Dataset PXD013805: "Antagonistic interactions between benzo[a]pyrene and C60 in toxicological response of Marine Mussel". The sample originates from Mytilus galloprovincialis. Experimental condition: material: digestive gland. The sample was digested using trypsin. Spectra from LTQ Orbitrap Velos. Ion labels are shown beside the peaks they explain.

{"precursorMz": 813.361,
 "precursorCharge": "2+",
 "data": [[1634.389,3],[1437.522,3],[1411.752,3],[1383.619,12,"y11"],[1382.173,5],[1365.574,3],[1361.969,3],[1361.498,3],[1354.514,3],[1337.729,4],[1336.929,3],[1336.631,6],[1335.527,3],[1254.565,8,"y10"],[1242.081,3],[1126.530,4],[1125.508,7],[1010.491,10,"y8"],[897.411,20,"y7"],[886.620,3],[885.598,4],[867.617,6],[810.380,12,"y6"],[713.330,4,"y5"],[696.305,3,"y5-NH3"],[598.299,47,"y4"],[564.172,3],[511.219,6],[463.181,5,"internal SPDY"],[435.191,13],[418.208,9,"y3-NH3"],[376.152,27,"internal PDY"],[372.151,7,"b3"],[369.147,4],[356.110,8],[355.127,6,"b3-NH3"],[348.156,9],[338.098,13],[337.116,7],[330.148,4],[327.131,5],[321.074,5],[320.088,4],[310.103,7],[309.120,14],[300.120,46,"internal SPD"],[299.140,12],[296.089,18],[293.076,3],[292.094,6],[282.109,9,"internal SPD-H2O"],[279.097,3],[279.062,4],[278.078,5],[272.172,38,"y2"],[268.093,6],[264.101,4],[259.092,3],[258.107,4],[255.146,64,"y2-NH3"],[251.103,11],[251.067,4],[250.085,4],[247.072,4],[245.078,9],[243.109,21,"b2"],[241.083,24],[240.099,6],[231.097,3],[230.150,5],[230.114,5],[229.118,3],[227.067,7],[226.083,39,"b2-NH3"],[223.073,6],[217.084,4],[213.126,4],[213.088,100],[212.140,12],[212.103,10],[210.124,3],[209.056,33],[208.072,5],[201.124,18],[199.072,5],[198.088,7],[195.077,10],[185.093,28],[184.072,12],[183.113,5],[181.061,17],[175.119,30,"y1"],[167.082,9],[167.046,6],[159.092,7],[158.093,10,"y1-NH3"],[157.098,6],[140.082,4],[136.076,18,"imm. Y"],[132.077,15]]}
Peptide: NQEEDISPDYYPR [secure, 99%]
Modifications: none; Share of listed intensity explained: 41%; Bonds covered: 9 of 12; Protein's organism: Mytilus galloprovincialis